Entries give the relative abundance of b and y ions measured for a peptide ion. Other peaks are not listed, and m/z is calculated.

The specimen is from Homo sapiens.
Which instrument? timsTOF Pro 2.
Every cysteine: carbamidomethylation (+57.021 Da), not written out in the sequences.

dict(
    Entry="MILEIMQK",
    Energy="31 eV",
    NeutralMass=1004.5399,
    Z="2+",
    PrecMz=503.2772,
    Mz=np.array([245.132, 275.171, 358.216, 406.212, 487.258, 519.296, 648.339, 761.423, 874.507]),
    relInt=np.array([76, 47, 46, 52, 53, 55, 30, 100, 47]),
    assignment=["b2", "y2", "b3", "y3", "b4", "y4", "y5", "y6", "y7"]
)

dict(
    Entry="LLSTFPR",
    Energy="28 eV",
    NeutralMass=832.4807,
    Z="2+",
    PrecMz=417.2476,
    Mz=np.array([272.172, 419.240, 520.288, 607.320, 720.404]),
    relInt=np.array([40, 52, 51, 100, 27]),
    assignment=["y2", "y3", "y4", "y5", "y6"]
)

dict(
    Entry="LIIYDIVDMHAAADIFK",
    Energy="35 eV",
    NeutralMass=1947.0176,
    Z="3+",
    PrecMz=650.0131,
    Mz=np.array([522.292, 593.329, 607.318, 618.350, 664.366, 723.358, 735.404, 804.890, 861.432, 1003.503, 1118.530, 1217.598, 1445.709]),
    relInt=np.array([40, 57, 100, 53, 75, 46, 43, 64, 56, 28, 31, 44, 36]),
    assignment=["y4", "y5", "b10(2+)", "b5", "y6", "y13(2+)", "y7", "y14(2+)", "y15(2+)", "y9", "y10", "y11", "y13"]
)

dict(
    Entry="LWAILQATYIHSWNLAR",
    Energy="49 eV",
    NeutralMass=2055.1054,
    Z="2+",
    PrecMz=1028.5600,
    Mz=np.array([300.171, 359.240, 371.208, 473.283, 484.292, 597.376, 659.362, 725.434, 746.394, 796.472, 883.453, 897.519, 996.537, 1060.583, 1159.601, 1260.648, 1331.686, 1397.758, 1459.744, 1697.880]),
    relInt=np.array([18, 39, 30, 30, 32, 29, 11, 30, 28, 40, 100, 23, 4, 25, 24, 9, 35, 33, 10, 29]),
    assignment=["b2", "y3", "b3", "y4", "b4", "b5", "y5", "b6", "y6", "b7", "y7", "b8", "y8", "b9", "y9", "y10", "y11", "b12", "y12", "b14"]
)

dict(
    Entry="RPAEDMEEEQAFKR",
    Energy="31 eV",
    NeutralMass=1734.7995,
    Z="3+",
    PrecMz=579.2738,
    Mz=np.array([325.198, 389.714, 415.179, 450.282, 479.700, 521.319, 569.268, 643.770, 649.378, 700.308, 778.421, 790.357, 829.351, 907.463, 958.393, 1036.506, 1087.436]),
    relInt=np.array([51, 32, 47, 39, 65, 62, 36, 100, 91, 37, 36, 6, 48, 27, 14, 33, 71]),
    assignment=["b3", "y6(2+)", "b7(2+)", "y3", "b8(2+)", "y4", "b5", "b11(2+)", "y5", "b6", "y6", "y13(2+)", "b7", "y7", "b8", "y8", "b9"]
)

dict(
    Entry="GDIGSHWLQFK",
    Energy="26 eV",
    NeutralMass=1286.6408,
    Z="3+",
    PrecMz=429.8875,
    Mz=np.array([294.181, 429.735, 430.193, 473.251, 501.761, 535.324, 721.403, 858.462, 945.494, 1002.516]),
    relInt=np.array([60, 70, 100, 79, 81, 42, 43, 44, 39, 28]),
    assignment=["y2", "y6(2+)", "b5", "y7(2+)", "y8(2+)", "y4", "y5", "y6", "y7", "y8"]
)

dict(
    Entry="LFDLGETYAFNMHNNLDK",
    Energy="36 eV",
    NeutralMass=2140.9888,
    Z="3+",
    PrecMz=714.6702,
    Mz=np.array([261.160, 376.187, 489.271, 546.292, 566.764, 602.282, 603.310, 683.814, 740.369, 770.350, 827.370, 827.372, 871.409, 883.912, 884.393, 941.425, 985.452, 1014.960, 1132.520, 1203.557]),
    relInt=np.array([49, 100, 22, 38, 64, 82, 42, 68, 14, 54, 86, 30, 6, 49, 48, 51, 27, 48, 32, 5]),
    assignment=["b2", "b3", "b4", "b5", "y9(2+)", "y10(2+)", "y5", "y11(2+)", "y6", "b13(2+)", "y14(2+)", "b14(2+)", "y7", "y15(2+)", "b15(2+)", "y16(2+)", "y8", "y17(2+)", "y9", "y10"]
)

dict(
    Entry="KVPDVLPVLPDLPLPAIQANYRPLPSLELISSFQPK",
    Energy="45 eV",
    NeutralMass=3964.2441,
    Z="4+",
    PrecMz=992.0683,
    Mz=np.array([481.308, 652.403, 848.524, 961.608, 989.093, 1151.134, 1235.179, 1286.772, 1340.247, 1396.789, 1496.909]),
    relInt=np.array([96, 87, 56, 29, 100, 8, 44, 46, 39, 8, 21]),
    assignment=["b9(2+)", "b6", "b8", "b9", "b19(2+)", "y20(2+)", "y22(2+)", "b12", "y24(2+)", "y25(2+)", "b14"]
)

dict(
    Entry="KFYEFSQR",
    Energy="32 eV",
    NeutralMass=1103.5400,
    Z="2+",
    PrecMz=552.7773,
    Mz=np.array([439.234, 537.278, 568.277, 666.321, 715.345, 802.377, 829.384, 930.436, 976.452]),
    relInt=np.array([65, 86, 45, 73, 37, 41, 100, 37, 39]),
    assignment=["b3", "y4", "b4", "y5", "b5", "b6", "y6", "b7", "y7"]
)

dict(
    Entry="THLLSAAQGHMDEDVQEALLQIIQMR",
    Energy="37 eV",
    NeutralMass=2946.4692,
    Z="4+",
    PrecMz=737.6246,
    Mz=np.array([434.218, 547.302, 623.351, 660.386, 753.836, 788.445, 803.370, 867.399, 879.468, 901.529, 931.921, 1014.613, 1214.693, 1506.664]),
    relInt=np.array([49, 21, 40, 28, 100, 51, 28, 31, 37, 21, 42, 26, 12, 19]),
    assignment=["y3", "y4", "b6", "y5", "b14(2+)", "y6", "b15(2+)", "b16(2+)", "b9", "y7", "b17(2+)", "y8", "y10", "b14"]
)

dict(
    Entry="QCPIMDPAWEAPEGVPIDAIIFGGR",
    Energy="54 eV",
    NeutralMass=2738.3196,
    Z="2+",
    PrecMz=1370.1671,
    Mz=np.array([436.230, 499.233, 549.314, 630.274, 662.398, 733.436, 745.301, 913.391, 1058.599, 1099.470, 1228.513, 1299.550, 1440.785]),
    relInt=np.array([87, 56, 77, 56, 100, 23, 67, 19, 62, 75, 40, 63, 8]),
    assignment=["y4", "b4", "y5", "b5", "y6", "y7", "b6", "b8", "y10", "b9", "b10", "b11", "y14"]
)

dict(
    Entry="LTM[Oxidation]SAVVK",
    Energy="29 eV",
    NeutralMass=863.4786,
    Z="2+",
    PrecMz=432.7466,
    Mz=np.array([215.139, 362.174, 520.244, 650.354, 718.380, 751.402]),
    relInt=np.array([7, 7, 11, 100, 7, 32]),
    assignment=["b2", "b3", "b5", "y6", "b7", "y7"]
)

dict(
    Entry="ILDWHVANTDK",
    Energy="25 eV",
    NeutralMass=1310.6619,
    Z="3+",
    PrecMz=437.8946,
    Mz=np.array([262.140, 363.187, 392.701, 477.230, 485.741, 528.282, 543.254, 548.267, 599.796, 647.336, 665.341, 784.395, 970.474, 1085.501]),
    relInt=np.array([32, 38, 94, 34, 50, 69, 90, 39, 40, 100, 24, 57, 23, 26]),
    assignment=["y2", "y3", "y7(2+)", "y4", "y8(2+)", "b4", "y9(2+)", "y5", "y10(2+)", "y6", "b5", "y7", "y8", "y9"]
)